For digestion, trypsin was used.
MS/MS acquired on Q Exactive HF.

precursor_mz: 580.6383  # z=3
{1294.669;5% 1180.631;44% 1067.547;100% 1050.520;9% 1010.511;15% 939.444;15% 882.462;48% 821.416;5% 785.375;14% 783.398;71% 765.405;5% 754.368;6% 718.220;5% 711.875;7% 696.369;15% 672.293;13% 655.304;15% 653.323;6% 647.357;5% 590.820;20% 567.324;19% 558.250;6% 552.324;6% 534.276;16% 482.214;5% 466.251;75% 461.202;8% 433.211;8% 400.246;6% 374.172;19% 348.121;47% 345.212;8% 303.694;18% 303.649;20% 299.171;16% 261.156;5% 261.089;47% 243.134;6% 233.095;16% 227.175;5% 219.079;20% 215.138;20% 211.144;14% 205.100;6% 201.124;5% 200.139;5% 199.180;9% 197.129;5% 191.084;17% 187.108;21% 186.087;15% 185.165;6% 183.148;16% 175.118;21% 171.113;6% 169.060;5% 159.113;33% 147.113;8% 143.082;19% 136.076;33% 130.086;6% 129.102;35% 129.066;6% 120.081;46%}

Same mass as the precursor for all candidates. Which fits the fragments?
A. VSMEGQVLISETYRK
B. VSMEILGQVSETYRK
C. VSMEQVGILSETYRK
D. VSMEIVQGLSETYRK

B
Matched b and y ions by option: 7 for A, 12 for B, 7 for C and 9 for D.

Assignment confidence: 99%
Ion assignments: y9+ (1067.547), y6+ (783.398), y7+ (882.462), SME internal (348.121), ME internal (261.089), y10+ (1180.631), y1-H2O+ (129.102), immonium Y (136.076), a2+ (159.113), b2+ (187.108), y10++ (590.820), EI-CO internal (215.138), SM internal (219.079), y4+ (567.324), MEI internal (374.172), SM-CO internal (191.084), y9++ (534.276), ME-CO internal (233.095), LGQ internal (299.171), GQ internal (186.087), y5+ (696.369), IL-CO internal (199.180), y9-NH3+ (1050.520), y1+ (147.113), SMEI internal (461.202), y12++ (711.875), y1-NH3+ (130.086), LG internal (171.113), EI internal (243.134), IL internal (227.175), y11++ (647.357)